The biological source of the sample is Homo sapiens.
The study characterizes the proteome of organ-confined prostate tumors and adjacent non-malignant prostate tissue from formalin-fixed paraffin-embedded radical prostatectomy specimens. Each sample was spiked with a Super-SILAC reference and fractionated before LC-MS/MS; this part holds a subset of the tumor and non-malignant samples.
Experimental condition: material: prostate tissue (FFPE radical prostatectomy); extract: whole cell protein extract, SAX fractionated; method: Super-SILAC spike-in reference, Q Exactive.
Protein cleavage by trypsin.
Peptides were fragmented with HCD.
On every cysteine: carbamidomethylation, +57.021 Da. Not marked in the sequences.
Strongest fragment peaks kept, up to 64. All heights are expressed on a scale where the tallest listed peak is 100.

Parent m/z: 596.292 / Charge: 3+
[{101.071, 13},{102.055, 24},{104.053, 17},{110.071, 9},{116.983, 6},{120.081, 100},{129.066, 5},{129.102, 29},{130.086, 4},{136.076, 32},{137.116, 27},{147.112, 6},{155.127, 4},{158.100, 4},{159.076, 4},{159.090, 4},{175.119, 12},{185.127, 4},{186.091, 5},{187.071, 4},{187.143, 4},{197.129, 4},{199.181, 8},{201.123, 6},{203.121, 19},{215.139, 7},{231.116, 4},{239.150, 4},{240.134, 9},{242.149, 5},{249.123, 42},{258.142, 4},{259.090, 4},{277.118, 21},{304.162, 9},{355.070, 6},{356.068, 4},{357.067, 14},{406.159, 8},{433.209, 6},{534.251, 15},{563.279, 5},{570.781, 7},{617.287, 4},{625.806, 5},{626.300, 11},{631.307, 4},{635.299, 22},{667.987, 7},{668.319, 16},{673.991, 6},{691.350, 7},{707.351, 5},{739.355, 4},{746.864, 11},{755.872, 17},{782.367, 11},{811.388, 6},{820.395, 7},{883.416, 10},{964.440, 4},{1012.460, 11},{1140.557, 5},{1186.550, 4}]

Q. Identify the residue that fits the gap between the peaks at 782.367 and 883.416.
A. The separation is 101.049, consistent with threonine (T) at residue mass 101.048.

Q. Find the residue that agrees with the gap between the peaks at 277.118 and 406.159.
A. It works out to 129.041, which fits glutamate (E) (residue mass 129.043).

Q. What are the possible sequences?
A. FEELQKETFTTEER (confidence 99%)

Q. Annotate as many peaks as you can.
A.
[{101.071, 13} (Imm-Q),{102.055, 24} (Imm-E),{104.053, 17} (unassigned),{110.071, 9} (unassigned),{116.983, 6} (unassigned),{120.081, 100} (Imm-F),{129.066, 5} (unassigned),{129.102, 29} (unassigned),{130.086, 4} (unassigned),{136.076, 32} (unassigned),{137.116, 27} (unassigned),{147.112, 6} (unassigned),{155.127, 4} (unassigned),{158.100, 4} (unassigned),{159.076, 4} (unassigned),{159.090, 4} (unassigned),{175.119, 12} (y1+),{185.127, 4} (unassigned),{186.091, 5} (unassigned),{187.071, 4} (unassigned),{187.143, 4} (unassigned),{197.129, 4} (unassigned),{199.181, 8} (unassigned),{201.123, 6} (unassigned),{203.121, 19} (unassigned),{215.139, 7} (unassigned),{231.116, 4} (unassigned),{239.150, 4} (unassigned),{240.134, 9} (unassigned),{242.149, 5} (internal-LQ),{249.123, 42} (a2+),{258.142, 4} (unassigned),{259.090, 4} (unassigned),{277.118, 21} (b2+),{304.162, 9} (y2+),{355.070, 6} (unassigned),{356.068, 4} (unassigned),{357.067, 14} (unassigned),{406.159, 8} (b3+),{433.209, 6} (y3+),{534.251, 15} (y4+),{563.279, 5} (unassigned),{570.781, 7} (y9++),{617.287, 4} (y5-H2O+),{625.806, 5} (y10-H2O++),{626.300, 11} (y10-NH3++),{631.307, 4} (unassigned),{635.299, 22} (y5+),{667.987, 7} (unassigned),{668.319, 16} (unassigned),{673.991, 6} (unassigned),{691.350, 7} (y11++),{707.351, 5} (unassigned),{739.355, 4} (unassigned),{746.864, 11} (y12-H2O++),{755.872, 17} (y12++),{782.367, 11} (y6+),{811.388, 6} (y13-H2O++),{820.395, 7} (y13++),{883.416, 10} (y7+),{964.440, 4} (unassigned),{1012.460, 11} (y8+),{1140.557, 5} (y9+),{1186.550, 4} (unassigned)]

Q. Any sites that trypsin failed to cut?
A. Cleavage was missed after K6, for a total of 1.

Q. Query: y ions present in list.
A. y1, y2, y3, y4, y5, y6, y7, y8, y9, y11, y12 and y13.

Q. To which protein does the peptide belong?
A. 2-oxoadipate dehydrogenase complex component E1 (DHTKD1, Q96HY7), residues 150 to 163.

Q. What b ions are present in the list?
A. b2 and b3.